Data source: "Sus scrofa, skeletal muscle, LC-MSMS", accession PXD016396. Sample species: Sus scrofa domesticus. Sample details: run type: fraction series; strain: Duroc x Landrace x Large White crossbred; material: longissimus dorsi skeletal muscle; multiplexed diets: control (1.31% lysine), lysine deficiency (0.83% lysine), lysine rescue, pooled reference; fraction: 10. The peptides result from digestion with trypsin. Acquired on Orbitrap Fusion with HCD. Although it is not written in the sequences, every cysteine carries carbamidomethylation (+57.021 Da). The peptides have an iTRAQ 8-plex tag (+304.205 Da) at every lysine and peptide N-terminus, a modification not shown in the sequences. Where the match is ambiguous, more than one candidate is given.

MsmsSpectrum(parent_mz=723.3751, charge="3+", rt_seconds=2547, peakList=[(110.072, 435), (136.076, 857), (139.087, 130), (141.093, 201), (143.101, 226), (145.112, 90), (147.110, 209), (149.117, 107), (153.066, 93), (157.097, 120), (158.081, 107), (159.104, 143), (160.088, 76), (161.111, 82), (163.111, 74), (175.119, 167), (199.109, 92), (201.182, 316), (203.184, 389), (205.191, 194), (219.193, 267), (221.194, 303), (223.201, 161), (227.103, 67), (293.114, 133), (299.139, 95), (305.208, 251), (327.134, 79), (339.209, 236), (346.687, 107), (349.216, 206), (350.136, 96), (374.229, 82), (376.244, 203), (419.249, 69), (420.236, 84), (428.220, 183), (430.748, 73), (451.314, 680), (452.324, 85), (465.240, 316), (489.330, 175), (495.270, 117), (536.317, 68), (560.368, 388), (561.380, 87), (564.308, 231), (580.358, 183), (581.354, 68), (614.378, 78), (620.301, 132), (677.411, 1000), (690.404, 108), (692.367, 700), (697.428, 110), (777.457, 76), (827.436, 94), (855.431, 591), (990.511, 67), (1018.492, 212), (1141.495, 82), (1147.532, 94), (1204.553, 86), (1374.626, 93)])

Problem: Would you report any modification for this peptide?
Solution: The answer is no.

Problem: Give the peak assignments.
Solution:
y1 +K	451.314
y2 +E	580.358
y3 +P	677.411
y3 2+	339.209
b1 +C	465.240
b2 +V	564.308
b3 +Q	692.367
b4 +Y	855.431
b5 +Y	1018.492
b6 +E	1147.532
b7 +G	1204.553
y5-NH3 2+	430.748
b9-H2O	1374.626
a2	536.317
a4	827.436
internal PE-CO	199.109
internal PE	227.103
internal YE	293.114
internal YY-CO	299.139
internal YY	327.134
internal YEG	350.136
immonium Y	136.076

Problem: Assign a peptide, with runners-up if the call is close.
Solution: CVQYYEGSTVPEK, probability 99%

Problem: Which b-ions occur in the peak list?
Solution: b1, b2, b3, b4, b5, b6 and b7.

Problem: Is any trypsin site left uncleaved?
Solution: No missed cleavages.

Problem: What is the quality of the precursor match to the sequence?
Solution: The theoretical value, m/z 723.3766, yields a relative error of -2.1 ppm.

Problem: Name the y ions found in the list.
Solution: y1, y2 and y3.